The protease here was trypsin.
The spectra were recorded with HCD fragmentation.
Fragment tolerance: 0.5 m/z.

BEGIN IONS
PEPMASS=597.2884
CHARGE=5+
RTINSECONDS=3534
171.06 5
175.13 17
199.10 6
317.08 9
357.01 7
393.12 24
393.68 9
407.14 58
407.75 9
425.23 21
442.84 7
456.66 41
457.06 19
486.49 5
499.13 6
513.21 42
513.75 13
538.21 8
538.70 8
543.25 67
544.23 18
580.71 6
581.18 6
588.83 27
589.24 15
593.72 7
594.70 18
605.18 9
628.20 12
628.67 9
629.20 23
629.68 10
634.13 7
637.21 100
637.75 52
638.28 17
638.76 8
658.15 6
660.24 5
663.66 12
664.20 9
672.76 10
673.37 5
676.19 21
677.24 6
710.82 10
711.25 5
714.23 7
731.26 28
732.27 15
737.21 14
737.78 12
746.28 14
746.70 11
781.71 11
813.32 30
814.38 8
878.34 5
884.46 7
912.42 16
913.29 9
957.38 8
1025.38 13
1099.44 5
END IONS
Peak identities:
175.13 → y1 +R
317.08 → y3 +AA
543.25 → y5 +PE
538.21 → y9++
588.83 → y10++ +T
710.82 → y12++ +FP
605.18 → b4
676.19 → b5 +A
813.32 → b6 +H
407.14 → b6++
912.42 → b7 +V
456.66 → b7++
1025.38 → b8 +L
513.21 → b8++
594.70 → b9++ +Y
781.71 → b13++
884.46 → a7
746.28 → b12++ or y13++
593.72 → parent-H2O^5
544.23 → y5 iso1
677.24 → b5 iso1
913.29 → b7 iso1
Putative IDs:
* [+57.0215]-FREDAHVLYSSEAFPTNFRDPEAAR | 0.70